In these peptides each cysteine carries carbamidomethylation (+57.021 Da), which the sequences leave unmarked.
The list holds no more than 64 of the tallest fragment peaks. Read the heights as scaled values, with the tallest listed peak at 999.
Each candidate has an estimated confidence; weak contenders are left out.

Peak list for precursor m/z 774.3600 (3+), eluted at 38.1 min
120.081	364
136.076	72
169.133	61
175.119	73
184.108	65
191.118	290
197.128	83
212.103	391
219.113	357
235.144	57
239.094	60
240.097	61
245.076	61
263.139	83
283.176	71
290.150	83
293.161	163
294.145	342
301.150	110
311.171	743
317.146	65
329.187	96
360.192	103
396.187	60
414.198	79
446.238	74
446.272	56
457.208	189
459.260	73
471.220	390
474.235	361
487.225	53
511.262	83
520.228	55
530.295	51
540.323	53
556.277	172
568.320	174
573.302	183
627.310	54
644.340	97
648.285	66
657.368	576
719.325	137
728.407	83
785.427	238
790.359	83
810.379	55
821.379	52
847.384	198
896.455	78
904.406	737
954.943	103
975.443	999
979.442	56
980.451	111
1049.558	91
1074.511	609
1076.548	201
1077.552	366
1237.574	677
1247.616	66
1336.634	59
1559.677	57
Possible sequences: {"FAASNTGLSADEDEQGAPNGK[+114.0429]K": 0.60, "FAASNTGLSADEDEQGAPNGKK[+114.0429]": 0.25}
Source protein: Synaptic vesicle transporter SVOP and related transporters (Major facilitator superfamily) (A0A0F7SPV3)
Position in protein: 519-540
Matched peaks, taking the likeliest candidate: y5 = 657.368 | imm F = 120.081 | b2 = 219.113 | a2 = 191.118 | y7 = 785.427 | y5++ = 329.187 | b3 = 290.150 | y6 = 728.407 | y8-NH3 = 896.455 | y3 = 446.272

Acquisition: The biological source of the sample is Phaffia rhodozyma. The sample: strain: CBS 6938; genotype: wild type; material: cells; time: 12 h culture; extract: K-ε-GG ubiquitin remnant peptide enrichment. Peptides were generated by digestion with trypsin. The mass spectrometer used was Q Exactive HF-X, with HCD as the fragmentation method.